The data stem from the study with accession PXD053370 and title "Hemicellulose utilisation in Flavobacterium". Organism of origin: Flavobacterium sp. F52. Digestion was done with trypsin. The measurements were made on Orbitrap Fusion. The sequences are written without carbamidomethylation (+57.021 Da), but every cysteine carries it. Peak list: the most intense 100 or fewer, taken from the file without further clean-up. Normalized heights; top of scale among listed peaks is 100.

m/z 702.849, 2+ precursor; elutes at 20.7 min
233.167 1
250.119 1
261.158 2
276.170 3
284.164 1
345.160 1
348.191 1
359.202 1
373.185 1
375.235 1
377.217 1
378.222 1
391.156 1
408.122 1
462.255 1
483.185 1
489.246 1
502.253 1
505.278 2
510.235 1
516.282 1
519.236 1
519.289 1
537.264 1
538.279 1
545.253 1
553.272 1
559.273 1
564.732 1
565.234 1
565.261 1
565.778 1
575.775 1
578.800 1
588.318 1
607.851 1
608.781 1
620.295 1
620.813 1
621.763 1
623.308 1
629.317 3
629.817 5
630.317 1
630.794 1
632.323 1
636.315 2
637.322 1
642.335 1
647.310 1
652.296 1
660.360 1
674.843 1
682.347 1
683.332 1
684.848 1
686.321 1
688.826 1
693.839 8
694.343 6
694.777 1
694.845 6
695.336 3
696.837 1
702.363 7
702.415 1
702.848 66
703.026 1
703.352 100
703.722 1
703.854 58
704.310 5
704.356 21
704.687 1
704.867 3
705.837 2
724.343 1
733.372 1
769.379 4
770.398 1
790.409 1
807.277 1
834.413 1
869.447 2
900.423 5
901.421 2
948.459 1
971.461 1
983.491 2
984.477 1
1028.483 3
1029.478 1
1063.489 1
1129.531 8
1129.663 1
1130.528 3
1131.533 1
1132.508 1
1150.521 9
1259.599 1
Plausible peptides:
1. FKTGAMSYGSISR [99%]
Chemical formula: C61H97N17O19S
Monoisotopic mass: 1403.6867 Da
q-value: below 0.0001
Stretches of unproven order: G9-S10, I11-R13
Peak assignments: 276.17 [b2] | 359.20 [b3-H2O] | 375.24 [y3] | 377.22 [b3] | 505.28 [b5] | 519.29 [y5] | 565.26 [y11++] | 629.32 [y12++] | 629.82 [y12++ iso1] | 630.32 [y12++ iso2] | 636.32 [b6] | 637.32 [b6 iso1] | 682.35 [y6] | 693.84 [prec-H2O++] | 694.34 [prec-H2O++ iso1] | 694.85 [prec-H2O++ iso2] | 702.85 [prec++] | 703.35 [prec++ iso1] | 703.85 [prec++ iso2] | 704.36 [prec++ iso3] | 769.38 [y7] | 900.42 [y8] | 901.42 [y8 iso1] | 971.46 [y9] | 1028.48 [y10] | 1029.48 [y10 iso1] | 1129.53 [y11] | 1130.53 [y11 iso1] | 1131.53 [y11 iso2]